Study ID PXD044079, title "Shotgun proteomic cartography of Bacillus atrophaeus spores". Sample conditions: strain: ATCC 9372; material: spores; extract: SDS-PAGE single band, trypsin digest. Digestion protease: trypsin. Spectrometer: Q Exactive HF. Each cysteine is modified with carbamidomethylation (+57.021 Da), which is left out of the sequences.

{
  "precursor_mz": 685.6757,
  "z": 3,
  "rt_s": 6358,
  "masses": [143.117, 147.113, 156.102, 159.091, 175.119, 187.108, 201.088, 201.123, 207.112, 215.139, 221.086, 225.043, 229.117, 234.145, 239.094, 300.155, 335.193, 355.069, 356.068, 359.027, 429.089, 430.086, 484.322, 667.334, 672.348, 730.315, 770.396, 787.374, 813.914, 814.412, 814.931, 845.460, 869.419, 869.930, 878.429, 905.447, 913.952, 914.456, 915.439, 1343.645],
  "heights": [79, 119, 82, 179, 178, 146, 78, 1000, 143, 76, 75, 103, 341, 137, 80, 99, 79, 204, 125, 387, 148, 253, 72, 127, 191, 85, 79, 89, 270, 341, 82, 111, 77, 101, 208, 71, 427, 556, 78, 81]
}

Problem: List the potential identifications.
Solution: DIAESFDRIGGQVNAFTSK
Confidence: high

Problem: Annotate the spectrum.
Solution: y1 (147.11) | y3-H2O^2 (159.09) | AE internal (201.09) | a2 (201.12) | b2 (229.12) | y2 (234.15) | b3 (300.16) | y3 (335.19) | y6 (667.33) | y14^2 (770.40) | b15^2 (787.37) | y15^2 (813.91) | y15^2+i (814.41) | y16-H2O^2 (869.42) | y16-NH3^2 (869.93) | y16^2 (878.43) | y17-NH3^2 (905.45) | y17^2 (913.95) | y17^2+i (914.46)

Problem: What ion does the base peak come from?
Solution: The signal at m/z 201.123 corresponds to a2, namely the first 2 residues (DI), charge 1+, minus CO.